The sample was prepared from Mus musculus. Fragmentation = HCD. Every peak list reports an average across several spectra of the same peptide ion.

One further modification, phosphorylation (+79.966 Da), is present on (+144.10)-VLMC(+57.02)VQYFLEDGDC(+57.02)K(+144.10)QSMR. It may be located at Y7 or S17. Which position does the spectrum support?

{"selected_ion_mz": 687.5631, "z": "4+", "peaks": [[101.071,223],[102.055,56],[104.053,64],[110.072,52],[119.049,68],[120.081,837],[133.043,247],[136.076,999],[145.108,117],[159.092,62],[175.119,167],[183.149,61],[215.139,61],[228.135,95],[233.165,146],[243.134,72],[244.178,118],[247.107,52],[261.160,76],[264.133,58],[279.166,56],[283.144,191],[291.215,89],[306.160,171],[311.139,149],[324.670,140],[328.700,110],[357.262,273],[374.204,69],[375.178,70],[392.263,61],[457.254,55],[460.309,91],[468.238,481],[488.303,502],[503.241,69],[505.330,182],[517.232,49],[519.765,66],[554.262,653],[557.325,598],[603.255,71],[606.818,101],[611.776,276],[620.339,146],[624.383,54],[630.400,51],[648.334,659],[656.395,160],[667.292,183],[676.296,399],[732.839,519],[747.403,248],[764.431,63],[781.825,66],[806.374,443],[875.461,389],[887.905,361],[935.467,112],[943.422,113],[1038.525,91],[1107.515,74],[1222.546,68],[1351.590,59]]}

Take y(8)^2 at 603.255, y(11)^2 at 781.825 and b(7) at 1038.525: this evidence fits S17 and not Y7. S17 bears the modification, and the peptide is (+144.10)-VLMC(+57.02)VQYFLEDGDC(+57.02)K(+144.10)QS(+79.97)MR.

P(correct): 0.99
Annotated peaks: 101.071: imm(Q); 102.055: imm(E); 104.053: imm(M); 120.081: imm(F); 133.043: imm(C(cam)); 136.076: imm(Y); 145.108: intact tag; 175.119: y(1); 215.139: int(LE-CO); 228.135: int(VQ); 233.165: int(FL-CO); 243.134: int(LE); 244.178: b(1); 261.160: int(FL); 283.144: int(YF-CO); 306.160: y(2); 311.139: int(YF); 357.262: b(2); 375.178: y(3)-H3PO4; 460.309: a(3); 468.238: y(6)-H3PO4^2; 488.303: b(3); 503.241: y(4)-H3PO4; 517.232: y(6)^2; 554.262: y(8)-H3PO4^2; 603.255: y(8)^2; 611.776: y(9)-H3PO4^2; 620.339: a(4); 648.334: b(4); 676.296: y(10)-H3PO4^2; 732.839: y(11)-H3PO4^2; 747.403: b(5); 781.825: y(11)^2; 806.374: y(12)-H3PO4^2; 875.461: b(6); 887.905: y(13)-H3PO4^2; 935.467: y(6)-H3PO4; 1038.525: b(7); 1107.515: y(8)-H3PO4; 1222.546: y(9)-H3PO4; 1351.590: y(10)-H3PO4